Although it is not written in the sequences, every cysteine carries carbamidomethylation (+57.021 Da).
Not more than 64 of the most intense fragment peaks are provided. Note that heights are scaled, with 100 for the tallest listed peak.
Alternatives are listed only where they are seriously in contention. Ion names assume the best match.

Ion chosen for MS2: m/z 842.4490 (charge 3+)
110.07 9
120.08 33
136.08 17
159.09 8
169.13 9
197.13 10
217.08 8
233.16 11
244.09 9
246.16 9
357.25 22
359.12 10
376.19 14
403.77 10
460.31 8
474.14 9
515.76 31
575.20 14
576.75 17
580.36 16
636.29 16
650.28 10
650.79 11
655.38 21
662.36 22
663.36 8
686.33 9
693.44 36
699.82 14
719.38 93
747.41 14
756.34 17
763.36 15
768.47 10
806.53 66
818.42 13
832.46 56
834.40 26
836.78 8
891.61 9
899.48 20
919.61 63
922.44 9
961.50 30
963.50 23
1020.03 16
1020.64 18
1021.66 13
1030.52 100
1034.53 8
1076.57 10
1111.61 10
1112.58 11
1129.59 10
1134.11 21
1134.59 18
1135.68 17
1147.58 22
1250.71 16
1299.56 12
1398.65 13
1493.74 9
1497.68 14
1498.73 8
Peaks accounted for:
217.08	int TD
244.09	int DQ
357.25	y_3
359.12	int DDQ
403.77	b_7++
460.31	b_8++
580.36	b_5
655.38	y_7-CH4SO
662.36	y_6
693.44	b_6
719.38	y_7
747.41	b_13++
806.53	b_7
832.46	y_8
836.78	precursor-NH3+++
919.61	b_8
961.50	y_9
1034.53	b_19++
1135.68	b_10
1147.58	y_11
1250.71	b_11
Proposed sequence: RPNVLLLLTDDQDAELGGM(ox)TPLK
Estimated probability: 0.99
PTMs: oxidation on M19
Molecular formula: C109H185N29O37S
Explained intensity: 45%
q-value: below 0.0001
Organism: Mus musculus
Order not fixed by the main ion series: R1-L5, T9-D10, G18-M19, P21-K23
Likely also present: FNDEHIPDSPFVVPVASLSDDAR [z=3] - y_2 246.16, b_6 756.34, y_7 763.36, y_8 834.40, y_10 1030.52, y_11 1129.59

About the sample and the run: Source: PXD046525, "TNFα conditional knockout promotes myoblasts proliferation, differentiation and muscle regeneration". Taxonomy: Mus musculus. Sample conditions: material: primary myoblasts; genotype: floxed control (Tnf flox); time: 2 days differentiation; extract: cytoplasmic protein fraction. Proteins were digested with trypsin. Instrument = Orbitrap Exploris 480; fragmentation = HCD.